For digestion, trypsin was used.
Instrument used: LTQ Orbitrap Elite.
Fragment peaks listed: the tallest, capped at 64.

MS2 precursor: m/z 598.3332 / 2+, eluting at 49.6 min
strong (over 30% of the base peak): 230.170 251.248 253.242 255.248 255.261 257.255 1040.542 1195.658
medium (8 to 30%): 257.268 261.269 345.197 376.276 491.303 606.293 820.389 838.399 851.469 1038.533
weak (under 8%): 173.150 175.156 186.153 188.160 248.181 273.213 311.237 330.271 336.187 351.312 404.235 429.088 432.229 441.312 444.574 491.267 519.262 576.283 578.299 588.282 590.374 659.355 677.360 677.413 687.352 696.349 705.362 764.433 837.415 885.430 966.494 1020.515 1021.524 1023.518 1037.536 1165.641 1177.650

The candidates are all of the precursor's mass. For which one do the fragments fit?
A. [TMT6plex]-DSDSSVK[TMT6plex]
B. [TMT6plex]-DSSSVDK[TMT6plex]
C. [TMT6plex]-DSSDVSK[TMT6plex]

Selected: B, [TMT6plex]-DSSSVDK[TMT6plex]. Count the b and y ions that match: 6 for A, 11 for B and 8 for C.

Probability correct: 0.99
Assigned peaks:
- intact tag, 230.170
- b1, 345.197
- y1, 376.276
- a2, 404.235
- b2, 432.229
- a3, 491.267
- y2, 491.303
- b3, 519.262
- a4, 578.299
- b4-H2O, 588.282
- y3, 590.374
- b4, 606.293
- b5-H2O, 687.352
- b5, 705.362
- y5, 764.433
- b6, 820.389
- y6, 851.469
- precursor, 1195.658